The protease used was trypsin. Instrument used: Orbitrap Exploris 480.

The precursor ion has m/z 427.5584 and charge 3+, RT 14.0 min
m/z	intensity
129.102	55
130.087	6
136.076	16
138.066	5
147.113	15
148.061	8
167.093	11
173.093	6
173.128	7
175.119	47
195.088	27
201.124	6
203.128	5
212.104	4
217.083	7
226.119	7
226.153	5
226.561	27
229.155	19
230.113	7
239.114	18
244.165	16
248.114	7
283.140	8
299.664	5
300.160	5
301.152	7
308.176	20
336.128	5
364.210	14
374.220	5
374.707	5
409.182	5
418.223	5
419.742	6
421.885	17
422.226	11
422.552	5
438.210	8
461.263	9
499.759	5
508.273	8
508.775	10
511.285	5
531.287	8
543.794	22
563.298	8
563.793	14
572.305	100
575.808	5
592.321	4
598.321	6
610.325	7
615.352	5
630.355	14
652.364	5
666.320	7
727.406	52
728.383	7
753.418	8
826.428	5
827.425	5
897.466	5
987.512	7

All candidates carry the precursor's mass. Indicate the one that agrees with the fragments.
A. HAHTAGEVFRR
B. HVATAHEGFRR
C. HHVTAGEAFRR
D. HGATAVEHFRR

D: HGATAVEHFRR. Looking at matched b and y ions, we get 2 for A, 3 for B, 3 for C and 9 for D.

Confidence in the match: confident
Labelled peaks: {"175.119": "y1+", "615.352": "y4+", "308.176": "y4++", "508.273": "y8++", "543.794": "y9++", "572.305": "y10++", "195.088": "b2+", "438.210": "b5+", "666.320": "b7+", "461.263": "y3-NH3+", "598.321": "y4-NH3+", "299.664": "y4-NH3++", "826.428": "y6-NH3+", "897.466": "y7-NH3+", "499.759": "y8-NH3++", "563.298": "y10-H2O++", "563.793": "y10-NH3++", "248.114": "b3-H2O+", "167.093": "a2+", "421.885": "parent-NH3+++", "173.093": "int. AT", "212.104": "int. GAT-H2O", "230.113": "int. GAT", "301.152": "int. GATA", "508.775": "y8++ iso1"}